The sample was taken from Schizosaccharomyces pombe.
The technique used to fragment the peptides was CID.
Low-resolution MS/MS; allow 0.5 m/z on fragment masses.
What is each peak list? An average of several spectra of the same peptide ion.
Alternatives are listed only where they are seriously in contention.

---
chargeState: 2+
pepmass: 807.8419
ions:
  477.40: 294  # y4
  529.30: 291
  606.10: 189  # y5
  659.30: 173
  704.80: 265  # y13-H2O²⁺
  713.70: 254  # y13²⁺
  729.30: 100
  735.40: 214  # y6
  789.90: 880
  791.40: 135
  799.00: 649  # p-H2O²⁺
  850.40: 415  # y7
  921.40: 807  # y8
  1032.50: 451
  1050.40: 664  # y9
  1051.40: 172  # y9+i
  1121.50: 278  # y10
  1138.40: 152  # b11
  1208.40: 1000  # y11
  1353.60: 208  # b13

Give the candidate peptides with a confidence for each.
STFASAEADEENTDK
Conf.: near certain
Alternative assignments: n/a

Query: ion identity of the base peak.
m/z 1208.40 corresponds to y11, i.e. the last 11 residues (SAEADEENTDK), charge 1+.

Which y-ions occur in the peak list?
y4, y5, y6, y7, y8, y9, y10, y11 and y13.